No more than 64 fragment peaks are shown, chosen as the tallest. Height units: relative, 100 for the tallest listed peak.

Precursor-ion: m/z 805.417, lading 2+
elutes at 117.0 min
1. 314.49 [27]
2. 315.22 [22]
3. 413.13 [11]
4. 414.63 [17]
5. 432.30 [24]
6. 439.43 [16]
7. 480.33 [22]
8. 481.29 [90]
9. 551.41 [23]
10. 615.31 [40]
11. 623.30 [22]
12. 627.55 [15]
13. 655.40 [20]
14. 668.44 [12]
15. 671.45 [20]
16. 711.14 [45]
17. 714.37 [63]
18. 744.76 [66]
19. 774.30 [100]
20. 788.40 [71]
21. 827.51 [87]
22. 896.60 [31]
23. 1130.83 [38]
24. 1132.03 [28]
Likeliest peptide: DQALLELLYATGM[+15.9949]R
How sure: very likely
Close rivals: none
Chemical formula: C70H116N18O23S; Cleavages seen: 5 of 13; From protein: Tyrosine recombinase XerC (xerC, P39776); Location: 136-149; Taxon: Bacillus subtilis; Neutral mass: 1608.819 Da
Annotation:
1. 314.49 [27] n/a
2. 315.22 [22] b3
3. 413.13 [11] n/a
4. 414.63 [17] y7(2+)
5. 432.30 [24] n/a
6. 439.43 [16] n/a
7. 480.33 [22] y4
8. 481.29 [90] n/a
9. 551.41 [23] y5
10. 615.31 [40] n/a
11. 623.30 [22] n/a
12. 627.55 [15] n/a
13. 655.40 [20] n/a
14. 668.44 [12] n/a
15. 671.45 [20] n/a
16. 711.14 [45] n/a
17. 714.37 [63] y6
18. 744.76 [66] n/a
19. 774.30 [100] n/a
20. 788.40 [71] n/a
21. 827.51 [87] y7
22. 896.60 [31] b8
23. 1130.83 [38] b10
24. 1132.03 [28] b10 isotope

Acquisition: Derived from Bacillus subtilis subsp. subtilis str. 168. Sample details: strain: 168; material: affinity pull-down eluate; extract: SDS-PAGE gel band, in-gel trypsin digest. Enzyme: trypsin. Fragment ions were generated by CID. Fragments were measured at unit resolution, so match them within 0.5 m/z.